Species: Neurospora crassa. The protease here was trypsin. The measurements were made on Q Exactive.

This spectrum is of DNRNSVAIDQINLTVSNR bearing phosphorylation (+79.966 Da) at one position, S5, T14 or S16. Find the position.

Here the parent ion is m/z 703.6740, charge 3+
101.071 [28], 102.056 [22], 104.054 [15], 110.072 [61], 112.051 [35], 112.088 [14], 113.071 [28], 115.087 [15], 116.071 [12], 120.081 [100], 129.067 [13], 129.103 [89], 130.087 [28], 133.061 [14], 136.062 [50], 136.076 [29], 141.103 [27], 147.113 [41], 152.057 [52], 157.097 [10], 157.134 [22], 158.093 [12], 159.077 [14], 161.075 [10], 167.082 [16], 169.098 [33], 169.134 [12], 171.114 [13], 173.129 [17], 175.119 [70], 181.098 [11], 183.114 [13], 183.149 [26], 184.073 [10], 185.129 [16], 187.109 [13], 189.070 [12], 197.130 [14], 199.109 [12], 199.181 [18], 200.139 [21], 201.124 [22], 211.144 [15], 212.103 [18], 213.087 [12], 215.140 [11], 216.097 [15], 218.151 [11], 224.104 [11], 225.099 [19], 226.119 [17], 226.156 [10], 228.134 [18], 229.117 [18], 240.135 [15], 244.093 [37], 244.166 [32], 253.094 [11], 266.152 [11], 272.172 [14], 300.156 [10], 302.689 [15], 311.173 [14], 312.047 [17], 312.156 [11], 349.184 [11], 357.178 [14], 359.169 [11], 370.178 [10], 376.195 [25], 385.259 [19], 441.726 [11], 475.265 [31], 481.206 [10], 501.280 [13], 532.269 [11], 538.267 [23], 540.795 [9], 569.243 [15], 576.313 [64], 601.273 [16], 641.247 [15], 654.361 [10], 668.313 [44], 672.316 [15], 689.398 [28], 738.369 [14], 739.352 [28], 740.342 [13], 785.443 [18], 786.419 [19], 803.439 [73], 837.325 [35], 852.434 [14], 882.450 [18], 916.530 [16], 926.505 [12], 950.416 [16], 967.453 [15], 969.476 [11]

Putting the modification on S5 matches y5 at 576.313, y7 at 803.439 and b7 at 837.325; putting it on T14 does not. The site that agrees with y5 at 576.313, y7 at 803.439 and b7 at 837.325 is S5 and not S16. S5 is the modified position, so the peptide reads DNRNS(ph)VAIDQINLTVSNR.

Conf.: 0.99
What each peak is:
175.119	y1
376.195	y3
475.265	y4
576.313	y5
689.398	y6
803.439	y7
916.530	y8
837.325	b7
950.416	b8
158.093	y1-NH3
359.169	y3-NH3
786.419	y7-NH3
569.243	b5-H3PO4
668.313	b6-H3PO4
739.352	b7-H3PO4
370.178	b7-H3PO4++
852.434	b8-H3PO4
967.453	b9-H3PO4
300.156	int AID
357.178	int IDQ
101.071	immonium Q
112.088	immonium R-NH3